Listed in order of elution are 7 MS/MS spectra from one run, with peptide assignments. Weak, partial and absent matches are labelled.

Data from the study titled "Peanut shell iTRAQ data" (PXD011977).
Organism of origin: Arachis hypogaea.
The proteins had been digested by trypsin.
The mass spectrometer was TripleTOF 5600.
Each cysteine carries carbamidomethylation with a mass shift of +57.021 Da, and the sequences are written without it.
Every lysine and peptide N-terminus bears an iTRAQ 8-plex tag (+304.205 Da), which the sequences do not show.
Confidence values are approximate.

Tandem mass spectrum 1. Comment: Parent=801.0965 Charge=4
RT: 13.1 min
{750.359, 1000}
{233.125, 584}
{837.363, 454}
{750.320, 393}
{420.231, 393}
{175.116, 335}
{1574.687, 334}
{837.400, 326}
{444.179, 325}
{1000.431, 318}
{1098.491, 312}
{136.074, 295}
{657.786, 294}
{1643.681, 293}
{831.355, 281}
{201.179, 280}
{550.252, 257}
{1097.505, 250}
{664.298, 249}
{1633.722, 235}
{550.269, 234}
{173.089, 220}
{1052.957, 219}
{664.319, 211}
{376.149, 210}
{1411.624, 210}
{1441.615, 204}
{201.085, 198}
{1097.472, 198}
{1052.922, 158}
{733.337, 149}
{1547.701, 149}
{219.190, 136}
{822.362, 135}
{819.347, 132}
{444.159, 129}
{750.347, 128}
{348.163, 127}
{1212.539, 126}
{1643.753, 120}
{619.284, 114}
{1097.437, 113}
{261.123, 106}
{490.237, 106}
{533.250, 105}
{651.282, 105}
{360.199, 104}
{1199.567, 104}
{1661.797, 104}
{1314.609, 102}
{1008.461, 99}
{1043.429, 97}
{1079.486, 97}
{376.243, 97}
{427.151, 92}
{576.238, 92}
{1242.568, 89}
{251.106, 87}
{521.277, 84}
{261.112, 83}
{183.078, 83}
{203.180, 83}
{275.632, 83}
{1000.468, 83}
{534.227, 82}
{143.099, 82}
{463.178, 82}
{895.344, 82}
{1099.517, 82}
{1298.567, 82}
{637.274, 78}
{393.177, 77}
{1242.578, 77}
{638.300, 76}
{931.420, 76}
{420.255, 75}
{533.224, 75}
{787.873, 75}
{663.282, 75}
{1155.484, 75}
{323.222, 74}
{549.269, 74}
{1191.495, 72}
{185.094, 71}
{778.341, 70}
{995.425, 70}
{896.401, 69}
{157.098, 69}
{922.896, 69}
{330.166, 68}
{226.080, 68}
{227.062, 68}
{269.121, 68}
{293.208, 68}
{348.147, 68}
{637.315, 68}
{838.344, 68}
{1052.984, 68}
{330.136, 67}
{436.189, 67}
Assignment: none found

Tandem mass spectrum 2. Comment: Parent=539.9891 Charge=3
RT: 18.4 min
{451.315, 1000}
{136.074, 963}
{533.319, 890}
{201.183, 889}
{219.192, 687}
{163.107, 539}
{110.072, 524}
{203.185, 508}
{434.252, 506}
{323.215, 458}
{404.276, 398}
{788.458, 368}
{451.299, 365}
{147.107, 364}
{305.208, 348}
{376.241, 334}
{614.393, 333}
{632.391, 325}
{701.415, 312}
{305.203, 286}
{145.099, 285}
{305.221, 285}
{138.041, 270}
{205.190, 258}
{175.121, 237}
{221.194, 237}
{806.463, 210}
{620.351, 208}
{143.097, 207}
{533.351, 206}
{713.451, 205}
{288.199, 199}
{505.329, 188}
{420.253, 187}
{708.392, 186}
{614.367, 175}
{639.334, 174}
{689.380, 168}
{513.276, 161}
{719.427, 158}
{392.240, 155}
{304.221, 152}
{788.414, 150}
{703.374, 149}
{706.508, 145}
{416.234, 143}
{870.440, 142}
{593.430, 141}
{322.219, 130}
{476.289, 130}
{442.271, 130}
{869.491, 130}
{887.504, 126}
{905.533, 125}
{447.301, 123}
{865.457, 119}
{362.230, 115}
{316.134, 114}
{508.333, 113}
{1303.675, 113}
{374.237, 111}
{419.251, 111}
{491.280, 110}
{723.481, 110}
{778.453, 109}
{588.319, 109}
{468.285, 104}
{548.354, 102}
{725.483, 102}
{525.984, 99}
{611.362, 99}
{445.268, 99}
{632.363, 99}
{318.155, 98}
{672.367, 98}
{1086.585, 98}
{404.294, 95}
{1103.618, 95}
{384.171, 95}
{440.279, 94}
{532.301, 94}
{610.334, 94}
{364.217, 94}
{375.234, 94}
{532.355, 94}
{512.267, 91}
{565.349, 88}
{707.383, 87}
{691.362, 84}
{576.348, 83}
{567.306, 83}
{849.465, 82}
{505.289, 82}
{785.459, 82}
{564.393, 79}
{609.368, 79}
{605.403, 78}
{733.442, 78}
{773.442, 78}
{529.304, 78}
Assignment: VEVSSVVYK [98%]
Identified fragments: 136.074 immonium Y, 404.276 b1+, 451.315 y1+, 505.329 a2+, 533.319 b2+, 614.393 y2+, 632.391 b3+, 701.415 b4-H2O+, 713.451 y3+, 719.427 b4+, 788.458 b5-H2O+, 806.463 b5+, 887.504 b6-H2O+, 905.533 b6+

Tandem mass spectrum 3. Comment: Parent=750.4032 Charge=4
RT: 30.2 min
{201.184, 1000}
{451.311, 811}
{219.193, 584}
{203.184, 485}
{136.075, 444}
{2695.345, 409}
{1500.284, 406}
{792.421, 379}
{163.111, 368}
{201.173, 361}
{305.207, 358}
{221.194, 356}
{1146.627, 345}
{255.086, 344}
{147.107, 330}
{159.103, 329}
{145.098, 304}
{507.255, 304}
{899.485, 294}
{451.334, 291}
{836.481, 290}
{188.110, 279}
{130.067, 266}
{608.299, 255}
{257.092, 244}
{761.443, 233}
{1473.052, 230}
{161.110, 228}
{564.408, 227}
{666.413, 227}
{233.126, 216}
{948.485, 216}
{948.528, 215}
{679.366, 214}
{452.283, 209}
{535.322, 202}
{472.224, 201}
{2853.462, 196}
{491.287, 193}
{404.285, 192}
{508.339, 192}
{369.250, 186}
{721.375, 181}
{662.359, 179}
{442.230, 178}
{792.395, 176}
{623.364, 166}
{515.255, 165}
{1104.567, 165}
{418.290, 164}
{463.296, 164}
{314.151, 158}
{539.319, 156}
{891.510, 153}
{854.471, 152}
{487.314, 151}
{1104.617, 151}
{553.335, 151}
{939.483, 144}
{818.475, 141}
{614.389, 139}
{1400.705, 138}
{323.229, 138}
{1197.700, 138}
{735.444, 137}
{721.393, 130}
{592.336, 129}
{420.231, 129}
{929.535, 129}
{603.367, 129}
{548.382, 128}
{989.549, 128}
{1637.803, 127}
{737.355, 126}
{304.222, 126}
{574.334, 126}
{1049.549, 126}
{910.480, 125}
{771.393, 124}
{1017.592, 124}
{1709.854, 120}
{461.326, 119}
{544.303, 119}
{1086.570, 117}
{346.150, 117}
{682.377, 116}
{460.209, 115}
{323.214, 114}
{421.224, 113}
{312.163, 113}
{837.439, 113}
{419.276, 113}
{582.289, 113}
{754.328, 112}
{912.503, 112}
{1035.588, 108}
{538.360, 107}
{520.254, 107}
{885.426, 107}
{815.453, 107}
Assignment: WTSPYLNRDAEAVREDNLLK [90%]
Identified fragments: 136.075 immonium Y, 451.311 y1+, 463.296 a1+, 491.287 b1+, 564.408 y2+, 574.334 b2-H2O+, 592.336 b2+, 679.366 b3+, 939.483 b5+, 1017.592 y6-H2O+, 1035.588 y6+, 1637.803 b11+

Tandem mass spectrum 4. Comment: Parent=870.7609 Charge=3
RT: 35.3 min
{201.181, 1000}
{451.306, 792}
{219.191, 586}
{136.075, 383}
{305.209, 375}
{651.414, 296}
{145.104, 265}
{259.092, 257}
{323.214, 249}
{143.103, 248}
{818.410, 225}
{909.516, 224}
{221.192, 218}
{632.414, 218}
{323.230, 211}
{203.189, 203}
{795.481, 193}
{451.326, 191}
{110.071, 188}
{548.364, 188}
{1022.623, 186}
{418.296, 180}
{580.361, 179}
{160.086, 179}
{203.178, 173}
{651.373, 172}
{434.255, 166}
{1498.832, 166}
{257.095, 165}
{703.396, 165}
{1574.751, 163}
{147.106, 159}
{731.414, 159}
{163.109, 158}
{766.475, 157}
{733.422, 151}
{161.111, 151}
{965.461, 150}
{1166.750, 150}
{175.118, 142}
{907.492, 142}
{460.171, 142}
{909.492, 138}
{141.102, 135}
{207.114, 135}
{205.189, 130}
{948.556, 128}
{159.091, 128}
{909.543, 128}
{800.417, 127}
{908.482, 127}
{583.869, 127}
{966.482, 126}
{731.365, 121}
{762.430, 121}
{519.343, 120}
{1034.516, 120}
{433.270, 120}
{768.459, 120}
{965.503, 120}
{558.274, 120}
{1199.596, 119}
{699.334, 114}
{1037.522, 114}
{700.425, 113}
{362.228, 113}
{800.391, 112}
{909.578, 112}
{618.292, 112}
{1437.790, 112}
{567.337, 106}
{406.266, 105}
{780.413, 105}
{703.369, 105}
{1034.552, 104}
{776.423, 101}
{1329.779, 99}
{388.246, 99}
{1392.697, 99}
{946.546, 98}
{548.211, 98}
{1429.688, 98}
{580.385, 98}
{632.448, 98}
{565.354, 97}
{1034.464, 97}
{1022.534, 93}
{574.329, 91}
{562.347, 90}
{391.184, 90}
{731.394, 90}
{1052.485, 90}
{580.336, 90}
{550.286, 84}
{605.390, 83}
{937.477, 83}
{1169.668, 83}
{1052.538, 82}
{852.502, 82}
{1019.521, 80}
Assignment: no confident match

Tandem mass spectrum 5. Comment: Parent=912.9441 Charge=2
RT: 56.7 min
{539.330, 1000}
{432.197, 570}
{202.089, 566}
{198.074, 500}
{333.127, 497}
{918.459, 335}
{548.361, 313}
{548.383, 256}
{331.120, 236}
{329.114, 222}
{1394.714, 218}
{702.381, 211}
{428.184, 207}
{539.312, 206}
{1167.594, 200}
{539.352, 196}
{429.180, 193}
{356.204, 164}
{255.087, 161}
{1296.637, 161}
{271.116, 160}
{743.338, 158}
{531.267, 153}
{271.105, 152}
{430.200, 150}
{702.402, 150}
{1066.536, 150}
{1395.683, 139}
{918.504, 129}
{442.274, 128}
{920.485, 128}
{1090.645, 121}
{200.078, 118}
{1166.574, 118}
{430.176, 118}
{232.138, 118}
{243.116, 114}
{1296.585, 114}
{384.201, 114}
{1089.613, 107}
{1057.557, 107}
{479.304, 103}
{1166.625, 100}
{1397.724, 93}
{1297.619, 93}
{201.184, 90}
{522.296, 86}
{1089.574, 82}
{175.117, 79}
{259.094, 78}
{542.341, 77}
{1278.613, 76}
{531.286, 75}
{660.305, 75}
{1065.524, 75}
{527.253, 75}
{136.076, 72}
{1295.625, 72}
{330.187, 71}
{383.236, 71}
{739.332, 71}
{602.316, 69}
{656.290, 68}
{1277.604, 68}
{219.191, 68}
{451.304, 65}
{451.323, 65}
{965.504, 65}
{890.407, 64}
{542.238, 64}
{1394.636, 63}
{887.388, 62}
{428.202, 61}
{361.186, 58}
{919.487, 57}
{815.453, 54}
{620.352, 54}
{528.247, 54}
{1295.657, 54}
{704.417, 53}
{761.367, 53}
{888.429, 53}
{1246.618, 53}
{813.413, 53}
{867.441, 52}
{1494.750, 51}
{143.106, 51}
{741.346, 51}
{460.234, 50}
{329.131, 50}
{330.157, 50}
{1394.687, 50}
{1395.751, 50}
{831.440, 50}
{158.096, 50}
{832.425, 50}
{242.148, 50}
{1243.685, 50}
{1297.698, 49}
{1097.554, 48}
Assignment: no reliable match

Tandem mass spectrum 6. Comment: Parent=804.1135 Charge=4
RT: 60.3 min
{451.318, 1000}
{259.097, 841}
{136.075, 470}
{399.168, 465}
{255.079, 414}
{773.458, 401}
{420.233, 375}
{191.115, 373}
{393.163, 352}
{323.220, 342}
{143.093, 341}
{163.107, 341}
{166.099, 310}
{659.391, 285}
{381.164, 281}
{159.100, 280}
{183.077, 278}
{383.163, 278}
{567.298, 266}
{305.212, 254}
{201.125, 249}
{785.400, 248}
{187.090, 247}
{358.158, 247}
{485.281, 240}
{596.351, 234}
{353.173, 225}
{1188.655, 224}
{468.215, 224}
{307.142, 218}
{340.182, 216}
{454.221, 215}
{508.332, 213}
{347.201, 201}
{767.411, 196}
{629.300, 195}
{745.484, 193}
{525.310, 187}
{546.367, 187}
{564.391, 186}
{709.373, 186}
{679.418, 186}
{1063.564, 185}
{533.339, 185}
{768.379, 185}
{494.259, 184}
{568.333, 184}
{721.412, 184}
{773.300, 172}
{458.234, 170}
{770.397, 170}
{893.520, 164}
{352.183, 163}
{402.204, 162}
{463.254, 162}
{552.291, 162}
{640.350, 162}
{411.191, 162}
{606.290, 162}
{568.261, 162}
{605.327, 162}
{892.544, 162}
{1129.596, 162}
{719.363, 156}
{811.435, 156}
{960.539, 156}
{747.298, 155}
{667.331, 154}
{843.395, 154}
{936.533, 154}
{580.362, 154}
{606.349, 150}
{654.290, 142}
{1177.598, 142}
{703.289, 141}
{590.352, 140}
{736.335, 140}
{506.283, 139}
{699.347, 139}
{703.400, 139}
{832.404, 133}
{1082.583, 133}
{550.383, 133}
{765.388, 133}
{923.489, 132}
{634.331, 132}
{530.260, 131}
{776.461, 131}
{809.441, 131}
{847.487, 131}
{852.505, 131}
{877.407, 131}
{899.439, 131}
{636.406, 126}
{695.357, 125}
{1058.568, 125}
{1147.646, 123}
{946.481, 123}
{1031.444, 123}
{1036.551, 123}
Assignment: no reliable match

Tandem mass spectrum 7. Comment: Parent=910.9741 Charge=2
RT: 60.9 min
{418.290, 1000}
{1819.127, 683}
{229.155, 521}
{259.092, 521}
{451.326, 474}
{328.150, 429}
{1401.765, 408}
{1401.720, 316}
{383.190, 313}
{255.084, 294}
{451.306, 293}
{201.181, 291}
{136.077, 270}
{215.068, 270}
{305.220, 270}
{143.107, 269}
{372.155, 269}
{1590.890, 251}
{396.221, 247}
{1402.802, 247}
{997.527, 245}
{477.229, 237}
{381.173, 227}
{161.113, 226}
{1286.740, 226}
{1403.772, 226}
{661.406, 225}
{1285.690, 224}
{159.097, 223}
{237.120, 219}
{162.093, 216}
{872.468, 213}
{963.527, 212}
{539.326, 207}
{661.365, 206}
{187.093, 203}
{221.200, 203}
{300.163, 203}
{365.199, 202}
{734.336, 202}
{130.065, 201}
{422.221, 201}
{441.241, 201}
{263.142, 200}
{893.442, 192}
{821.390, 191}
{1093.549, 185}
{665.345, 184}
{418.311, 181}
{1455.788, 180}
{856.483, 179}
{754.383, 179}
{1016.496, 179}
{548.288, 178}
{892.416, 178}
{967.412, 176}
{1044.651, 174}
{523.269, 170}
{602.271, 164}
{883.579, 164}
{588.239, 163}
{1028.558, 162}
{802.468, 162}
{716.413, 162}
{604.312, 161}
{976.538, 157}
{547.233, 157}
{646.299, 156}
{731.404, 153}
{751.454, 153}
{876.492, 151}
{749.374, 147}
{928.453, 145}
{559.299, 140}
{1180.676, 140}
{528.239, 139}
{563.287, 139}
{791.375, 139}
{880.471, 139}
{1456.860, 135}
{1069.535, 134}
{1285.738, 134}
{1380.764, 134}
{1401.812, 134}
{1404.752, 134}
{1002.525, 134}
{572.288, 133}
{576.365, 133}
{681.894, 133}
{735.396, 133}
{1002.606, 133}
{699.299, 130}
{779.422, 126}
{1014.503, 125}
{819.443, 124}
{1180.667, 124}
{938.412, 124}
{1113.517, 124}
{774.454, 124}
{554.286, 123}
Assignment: none found